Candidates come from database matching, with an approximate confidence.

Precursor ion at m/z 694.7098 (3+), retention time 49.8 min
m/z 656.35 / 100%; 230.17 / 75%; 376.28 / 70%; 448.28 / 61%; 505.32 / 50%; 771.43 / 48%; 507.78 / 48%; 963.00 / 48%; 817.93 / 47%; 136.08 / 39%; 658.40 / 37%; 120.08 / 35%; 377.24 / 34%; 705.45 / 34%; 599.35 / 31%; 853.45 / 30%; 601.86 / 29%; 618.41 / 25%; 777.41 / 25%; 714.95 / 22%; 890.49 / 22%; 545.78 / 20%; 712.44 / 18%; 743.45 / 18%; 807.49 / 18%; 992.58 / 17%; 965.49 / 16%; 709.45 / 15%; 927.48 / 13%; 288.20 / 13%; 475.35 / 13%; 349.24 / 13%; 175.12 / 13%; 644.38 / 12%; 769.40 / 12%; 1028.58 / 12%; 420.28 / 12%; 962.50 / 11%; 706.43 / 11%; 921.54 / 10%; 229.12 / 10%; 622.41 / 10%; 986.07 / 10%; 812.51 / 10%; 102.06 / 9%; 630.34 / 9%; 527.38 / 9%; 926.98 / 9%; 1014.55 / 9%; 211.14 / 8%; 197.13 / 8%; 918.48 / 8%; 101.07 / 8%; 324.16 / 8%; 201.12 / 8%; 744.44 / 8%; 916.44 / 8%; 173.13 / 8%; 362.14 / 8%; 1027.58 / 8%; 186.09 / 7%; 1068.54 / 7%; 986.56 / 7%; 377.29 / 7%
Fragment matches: none
Likeliest peptide: no confident match
Neutral mass: 2081.108 Da

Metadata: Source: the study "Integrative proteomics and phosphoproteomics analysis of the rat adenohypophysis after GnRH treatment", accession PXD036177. Sample source (organism): Rattus norvegicus. Protein cleavage by trypsin. Acquired on Q Exactive HF with HCD.